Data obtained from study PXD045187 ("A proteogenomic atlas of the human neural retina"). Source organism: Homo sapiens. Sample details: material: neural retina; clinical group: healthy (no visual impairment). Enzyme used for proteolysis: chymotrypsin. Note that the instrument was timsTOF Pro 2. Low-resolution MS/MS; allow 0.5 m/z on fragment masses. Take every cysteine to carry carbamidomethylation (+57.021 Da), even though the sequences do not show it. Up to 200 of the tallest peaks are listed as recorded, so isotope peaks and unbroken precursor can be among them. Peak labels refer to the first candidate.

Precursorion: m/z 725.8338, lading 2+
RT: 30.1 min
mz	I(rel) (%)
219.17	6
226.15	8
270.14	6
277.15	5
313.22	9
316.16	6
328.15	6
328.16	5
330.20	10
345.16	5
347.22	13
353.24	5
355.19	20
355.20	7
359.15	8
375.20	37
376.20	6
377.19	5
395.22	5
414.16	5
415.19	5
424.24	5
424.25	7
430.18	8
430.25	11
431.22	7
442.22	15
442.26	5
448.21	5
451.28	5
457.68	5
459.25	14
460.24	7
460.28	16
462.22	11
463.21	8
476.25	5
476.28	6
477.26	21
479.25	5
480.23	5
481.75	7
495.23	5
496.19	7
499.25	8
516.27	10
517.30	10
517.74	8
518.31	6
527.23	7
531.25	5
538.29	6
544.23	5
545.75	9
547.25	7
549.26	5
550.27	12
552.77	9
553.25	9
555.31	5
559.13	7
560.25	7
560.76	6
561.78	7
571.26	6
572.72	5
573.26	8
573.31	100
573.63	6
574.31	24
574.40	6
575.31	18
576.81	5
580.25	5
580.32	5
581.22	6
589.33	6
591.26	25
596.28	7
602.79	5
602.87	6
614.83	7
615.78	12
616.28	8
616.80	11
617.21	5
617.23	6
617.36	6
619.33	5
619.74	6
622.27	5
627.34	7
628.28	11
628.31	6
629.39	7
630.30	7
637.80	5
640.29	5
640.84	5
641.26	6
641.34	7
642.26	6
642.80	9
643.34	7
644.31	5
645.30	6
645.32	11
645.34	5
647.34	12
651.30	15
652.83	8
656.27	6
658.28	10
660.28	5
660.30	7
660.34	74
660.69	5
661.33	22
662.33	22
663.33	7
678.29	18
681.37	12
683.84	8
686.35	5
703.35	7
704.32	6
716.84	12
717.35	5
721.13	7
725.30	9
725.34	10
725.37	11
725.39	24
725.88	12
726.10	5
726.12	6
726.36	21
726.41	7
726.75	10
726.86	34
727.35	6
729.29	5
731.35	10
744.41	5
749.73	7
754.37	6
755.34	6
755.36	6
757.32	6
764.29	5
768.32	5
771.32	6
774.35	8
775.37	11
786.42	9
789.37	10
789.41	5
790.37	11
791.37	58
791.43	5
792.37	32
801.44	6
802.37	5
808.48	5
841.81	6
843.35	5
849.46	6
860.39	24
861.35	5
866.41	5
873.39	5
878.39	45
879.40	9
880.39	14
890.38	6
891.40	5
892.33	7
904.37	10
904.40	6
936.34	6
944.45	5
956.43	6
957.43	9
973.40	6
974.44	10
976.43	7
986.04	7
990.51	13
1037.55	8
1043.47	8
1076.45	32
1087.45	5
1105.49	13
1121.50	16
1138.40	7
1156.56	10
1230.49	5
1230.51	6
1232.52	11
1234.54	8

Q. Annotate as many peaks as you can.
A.
| m/z | ion |
|---|---|
| 573.31 | y5 |
| 660.34 | y6 |
| 791.37 | b7 |
| 878.39 | b8 |
| 860.39 | b8-H2O |
| 662.33 | b6 |
| 477.26 | b4 |
| 1121.50 | y10 |
| 459.25 | b4-H2O or y4-NH3 |
| 347.22 | y3 |
| 716.84 | prec-H2O++ |
| 645.32 | b6-NH3 |
| 1232.52 | b11 |
| 789.37 | y7 |
| 516.27 | b5-H2O |
| 974.44 | y9 |
| 330.20 | b3 |
| 879.40 | b8 isotope |
| 957.43 | b9-H2O or y9-NH3 |
| 774.35 | b7-NH3 |
| 663.33 | b6 isotope |
| 643.34 | y6-NH3 |
| 771.32 | y7-H2O |
| 956.43 | y9-H2O |
| 476.28 | y4 |
| 219.17 | y2 |
| 555.31 | y5-H2O |
| 1087.45 | b10-NH3 |

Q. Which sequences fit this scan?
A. SIEFGQESPEQSL, confident, 99%